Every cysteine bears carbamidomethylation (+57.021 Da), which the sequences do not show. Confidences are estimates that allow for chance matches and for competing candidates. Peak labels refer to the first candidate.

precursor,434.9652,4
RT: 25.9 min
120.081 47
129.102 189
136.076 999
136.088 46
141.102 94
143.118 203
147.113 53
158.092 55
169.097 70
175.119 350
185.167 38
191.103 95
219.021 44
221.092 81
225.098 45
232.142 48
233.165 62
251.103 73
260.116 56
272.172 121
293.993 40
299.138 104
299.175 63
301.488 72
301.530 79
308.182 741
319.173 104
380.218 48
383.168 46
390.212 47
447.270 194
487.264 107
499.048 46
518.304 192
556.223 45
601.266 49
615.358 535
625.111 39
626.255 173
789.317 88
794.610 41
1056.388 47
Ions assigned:
y1+ 147.113
y4+ 447.270
y5+ 518.304
y6+ 615.358
y6++ 308.182
b4+ 383.168
b7+ 626.255
b8+ 789.317
y1-H2O+ 129.102
y6-H2O++ 299.175
b12-H2O++ 601.266
internal-PA-CO 141.102
internal-PA 169.097
internal-YG 221.092
internal-HS 225.098
Y immonium 136.076
Call: GTHSGADYYGIPASGRK [very likely]
Modifications: none
Monoisotopic mass: 1735.8278 Da
Precursor mass error: +2.2 ppm
Intensity explained: 64%
Cleavages seen: 7 of 16
Residues the ladder does not order: G1-S4, G5-D7, Y9-I11, S14-R16

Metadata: Sample organism: Streptomyces peucetius subsp. caesius. The protease here was trypsin. MS/MS on Q Exactive HF, fragmentation by HCD.